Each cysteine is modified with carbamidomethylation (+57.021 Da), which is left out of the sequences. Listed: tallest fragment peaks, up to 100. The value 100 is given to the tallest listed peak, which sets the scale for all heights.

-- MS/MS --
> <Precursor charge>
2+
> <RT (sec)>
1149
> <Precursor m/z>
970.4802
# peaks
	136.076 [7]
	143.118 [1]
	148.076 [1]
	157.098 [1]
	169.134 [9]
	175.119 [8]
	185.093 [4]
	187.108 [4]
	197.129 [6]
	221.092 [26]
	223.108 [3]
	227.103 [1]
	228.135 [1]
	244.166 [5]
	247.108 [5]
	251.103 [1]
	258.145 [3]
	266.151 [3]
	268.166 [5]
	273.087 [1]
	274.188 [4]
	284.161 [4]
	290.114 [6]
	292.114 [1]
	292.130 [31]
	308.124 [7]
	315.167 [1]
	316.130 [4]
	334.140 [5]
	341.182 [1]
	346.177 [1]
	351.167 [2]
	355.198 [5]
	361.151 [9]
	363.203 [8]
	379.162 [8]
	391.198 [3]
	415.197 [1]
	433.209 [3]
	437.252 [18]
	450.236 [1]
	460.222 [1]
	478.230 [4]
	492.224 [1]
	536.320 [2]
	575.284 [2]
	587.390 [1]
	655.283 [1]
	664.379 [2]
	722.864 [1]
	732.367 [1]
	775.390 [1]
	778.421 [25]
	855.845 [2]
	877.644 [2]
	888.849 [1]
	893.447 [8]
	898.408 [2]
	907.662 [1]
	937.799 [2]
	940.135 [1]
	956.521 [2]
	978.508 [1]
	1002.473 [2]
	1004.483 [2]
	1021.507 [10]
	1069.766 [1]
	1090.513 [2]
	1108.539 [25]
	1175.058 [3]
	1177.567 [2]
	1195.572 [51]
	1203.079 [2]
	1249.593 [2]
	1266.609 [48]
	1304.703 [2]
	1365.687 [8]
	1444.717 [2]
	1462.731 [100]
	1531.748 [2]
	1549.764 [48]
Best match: YGAVSPVASSQDNQVYVR
Confidence in the match: 99%
Other possibilities: none in contention
Molecular formula: C84H130N24O29
Calculated mass: 1938.9436 Da
Precursor mass error: +1.2 ppm
Protein match: Chitin-binding protein CbpD (cbpD, Q9I589)
Protein's organism: Pseudomonas aeruginosa
Residues the ladder does not order: Y1-G2
Interpreted peaks: 136.08 -> Y immonium; 157.10 -> SP-CO internal; 169.13 -> PV-CO internal; 175.12 -> y1; 185.09 -> SP internal; 187.11 -> VS internal; 197.13 -> PV internal; 221.09 -> b2; 228.14 -> QV internal; 258.15 -> AVS internal; 266.15 -> VSP-H2O internal; 268.17 -> PVA internal; 274.19 -> y2; 284.16 -> VSP internal; 292.13 -> b3; 315.17 -> GAVS internal; 355.20 -> AVSP internal; 363.20 -> a4; 391.20 -> b4; 437.25 -> y3; 450.24 -> a5; 460.22 -> b5-H2O; 478.23 -> b5; 536.32 -> y4; 575.28 -> b6; 664.38 -> y5; 722.86 -> y13-H2O^2; 775.39 -> y14^2; 778.42 -> y6; 893.45 -> y7; 1004.48 -> y8-NH3; 1021.51 -> y8; 1108.54 -> y9; 1177.57 -> y10-H2O; 1195.57 -> y10; 1249.59 -> y11-NH3; 1266.61 -> y11; 1365.69 -> y12; 1444.72 -> y13-H2O; 1462.73 -> y13; 1531.75 -> y14-H2O; 1549.76 -> y14

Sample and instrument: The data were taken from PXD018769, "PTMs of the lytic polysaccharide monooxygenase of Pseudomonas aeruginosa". The sample material stems from Pseudomonas aeruginosa. Sample details: material: purified CbpD protein. The proteins underwent trypsin digestion. Recorded on Q Exactive.